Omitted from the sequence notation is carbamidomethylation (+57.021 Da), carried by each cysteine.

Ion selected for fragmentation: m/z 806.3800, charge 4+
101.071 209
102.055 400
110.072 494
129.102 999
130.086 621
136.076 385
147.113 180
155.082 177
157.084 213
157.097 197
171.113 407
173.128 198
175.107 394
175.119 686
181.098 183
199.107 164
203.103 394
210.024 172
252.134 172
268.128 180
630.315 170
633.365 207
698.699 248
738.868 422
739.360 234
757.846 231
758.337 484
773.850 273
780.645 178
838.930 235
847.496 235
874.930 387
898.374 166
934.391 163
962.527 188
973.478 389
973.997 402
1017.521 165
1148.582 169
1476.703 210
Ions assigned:
ion	m/z
y1	175.119
y5	633.365
y7	847.496
y8	962.527
y10	1148.582
y13	1476.703
y13²⁺	738.868
y15²⁺	838.930
y18²⁺	973.478
b2	203.103
y11-NH3²⁺	630.315
a2	175.107
immonium Q	101.071
immonium E	102.055
Top candidate: TTDEGAKNNEESPTATVAEQGEDITSKKDR picked at isotope +1
Confidence: very weak, 35%
Alternatives: TTDEGAKN[+0.9840]NEESPTATVAEQGEDITSKKDR - very weak, 25%; TTDEGAKNN[+0.9840]EESPTATVAEQGEDITSKKDR - very weak, 20%
Taxon: Homo sapiens
Precursor neutral mass: 3221.491 Da (M+1 peak)

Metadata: The origin of the sample is Homo sapiens. Recorded for this sample: material: peripheral blood mononuclear cells; treatment: inflammatory stimulation plus dexamethasone; extract: cytoplasmic proteins. The proteins underwent trypsin digestion. These are HCD spectra.